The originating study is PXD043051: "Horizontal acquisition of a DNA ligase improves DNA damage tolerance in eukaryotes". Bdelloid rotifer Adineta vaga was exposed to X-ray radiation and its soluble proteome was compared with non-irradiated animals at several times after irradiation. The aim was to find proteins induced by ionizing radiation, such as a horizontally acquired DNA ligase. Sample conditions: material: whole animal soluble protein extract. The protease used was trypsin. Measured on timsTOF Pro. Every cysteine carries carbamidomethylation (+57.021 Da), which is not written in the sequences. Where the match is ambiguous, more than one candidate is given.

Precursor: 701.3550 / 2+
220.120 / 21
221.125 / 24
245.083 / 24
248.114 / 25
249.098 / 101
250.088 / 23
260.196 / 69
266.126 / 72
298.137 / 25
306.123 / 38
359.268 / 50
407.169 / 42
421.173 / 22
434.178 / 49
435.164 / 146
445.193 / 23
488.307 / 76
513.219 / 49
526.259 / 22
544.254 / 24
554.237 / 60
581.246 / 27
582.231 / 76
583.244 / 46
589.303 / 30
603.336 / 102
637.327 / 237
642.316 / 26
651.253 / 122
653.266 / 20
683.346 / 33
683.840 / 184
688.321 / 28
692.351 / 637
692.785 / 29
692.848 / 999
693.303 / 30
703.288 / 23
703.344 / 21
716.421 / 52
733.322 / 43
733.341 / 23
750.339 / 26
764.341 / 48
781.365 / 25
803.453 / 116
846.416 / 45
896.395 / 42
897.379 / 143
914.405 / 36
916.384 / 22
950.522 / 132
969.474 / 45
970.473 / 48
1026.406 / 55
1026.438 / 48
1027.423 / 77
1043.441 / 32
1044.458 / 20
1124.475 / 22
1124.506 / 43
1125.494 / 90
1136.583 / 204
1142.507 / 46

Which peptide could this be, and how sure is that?
- QHGEFSIDEVIK, 99%

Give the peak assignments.
248.114	b2-H2O
249.098	b2-NH3
260.196	y2
266.126	b2
306.123	b3-NH3
359.268	y3
421.173	GEFS internal
434.178	b4-H2O
435.164	b4-NH3
445.193	SIDE internal
488.307	y4
513.219	b9-H2O^2+
581.246	b5-H2O
582.231	b5-NH3
603.336	y5
637.327	y11^2+
692.351	precursor-H2O^2+
692.848	precursor-NH3^2+
716.421	y6
781.365	b7-H2O
803.453	y7
896.395	b8-H2O
897.379	b8-NH3
914.405	b8
950.522	y8
1026.406	b9-NH3
1043.441	b9
1124.506	b10-H2O
1125.494	b10-NH3
1136.583	y10
1142.507	b10

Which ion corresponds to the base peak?
You are looking at precursor-NH3^2+ at m/z 692.848, which corresponds to the whole peptide after loss of ammonia.

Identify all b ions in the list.
b2, b8, b9 and b10.